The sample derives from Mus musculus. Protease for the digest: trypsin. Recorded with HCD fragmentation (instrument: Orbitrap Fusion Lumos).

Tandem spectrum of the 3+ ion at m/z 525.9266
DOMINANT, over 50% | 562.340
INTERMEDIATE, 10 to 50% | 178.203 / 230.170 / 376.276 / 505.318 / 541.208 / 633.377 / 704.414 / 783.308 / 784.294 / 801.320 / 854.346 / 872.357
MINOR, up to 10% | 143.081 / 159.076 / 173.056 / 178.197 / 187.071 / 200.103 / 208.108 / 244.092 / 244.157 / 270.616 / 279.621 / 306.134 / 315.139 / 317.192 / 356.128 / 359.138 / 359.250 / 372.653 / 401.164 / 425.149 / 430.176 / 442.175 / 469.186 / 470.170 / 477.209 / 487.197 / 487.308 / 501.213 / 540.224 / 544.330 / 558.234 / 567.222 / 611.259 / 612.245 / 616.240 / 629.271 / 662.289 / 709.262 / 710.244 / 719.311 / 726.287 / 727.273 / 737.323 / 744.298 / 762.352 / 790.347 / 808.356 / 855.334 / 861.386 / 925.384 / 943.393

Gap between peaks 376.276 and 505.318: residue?
Observed 129.042, residue mass 129.043, matched to glutamate (E).

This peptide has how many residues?
Its length is 14 residues.

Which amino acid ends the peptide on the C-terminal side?
Lysine [K].

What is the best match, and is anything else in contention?
#1 QPM[Oxidation]NAADGAAAGEK[TMT6plex] | 98%

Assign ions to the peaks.
143.081 → int(AA)
159.076 → int(AD-CO)
173.056 → int(DG)
187.071 → int(AD)
200.103 → int(GAA)
208.108 → b2-H2O
230.170 → whole tag
244.092 → int(ADG)
244.157 → y2-H2O++
317.192 → y4++
356.128 → b3-NH3
359.138 → int(PM[Oxidation]N)
359.250 → y1-NH3
376.276 → y1
430.176 → int(PM[Oxidation]NA)
469.186 → b4-H2O
470.170 → b4-NH3
487.197 → b4
487.308 → y2-H2O
501.213 → int(PM[Oxidation]NAA)
505.318 → y2
540.224 → b5-H2O
541.208 → b5-NH3
544.330 → y3-H2O
558.234 → b5
562.340 → y3
611.259 → b6-H2O
612.245 → b6-NH3
616.240 → int(PM[Oxidation]NAAD)
629.271 → b6
633.377 → y4
704.414 → y5
726.287 → b7-H2O
727.273 → b7-NH3
737.323 → b8-CH4SO
744.298 → b7
783.308 → b8-H2O
784.294 → b8-NH3
801.320 → b8
808.356 → b9-CH4SO
854.346 → b9-H2O
855.334 → b9-NH3
872.357 → b9
925.384 → b10-H2O
943.393 → b10